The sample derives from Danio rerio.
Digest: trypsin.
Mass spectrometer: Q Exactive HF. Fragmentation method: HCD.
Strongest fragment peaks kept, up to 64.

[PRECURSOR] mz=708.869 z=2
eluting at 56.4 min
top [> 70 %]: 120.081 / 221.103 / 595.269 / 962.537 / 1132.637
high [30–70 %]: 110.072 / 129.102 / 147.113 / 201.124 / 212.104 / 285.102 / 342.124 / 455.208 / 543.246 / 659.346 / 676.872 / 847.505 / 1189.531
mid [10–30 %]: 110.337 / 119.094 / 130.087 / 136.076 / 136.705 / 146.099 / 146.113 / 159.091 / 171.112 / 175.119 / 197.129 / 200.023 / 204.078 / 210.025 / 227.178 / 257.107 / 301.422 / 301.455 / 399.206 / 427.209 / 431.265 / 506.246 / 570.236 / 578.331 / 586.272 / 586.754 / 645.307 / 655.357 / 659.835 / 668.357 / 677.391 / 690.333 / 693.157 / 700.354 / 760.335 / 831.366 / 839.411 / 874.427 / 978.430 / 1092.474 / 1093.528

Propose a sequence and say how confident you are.
M[Oxidation]HGIN[Deamidated]GLVFGNLK 98%

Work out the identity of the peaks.
147.113 y1
431.265 y4
578.331 y5
847.505 y8
962.537 y9
1132.637 y11
285.102 b2
342.124 b3
455.208 b4
570.236 b5
839.411 b8
129.102 y1-H2O
130.087 y1-NH3
221.103 b2-CH4SO
257.107 a2
676.872 precursor-CH4SO(2+)
700.354 precursor-NH3(2+)
110.072 H immonium
120.081 F immonium

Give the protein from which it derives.
ferroxidase (cp, Q7ZU12), residues 972 to 984.

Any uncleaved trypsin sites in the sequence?
Count: 0.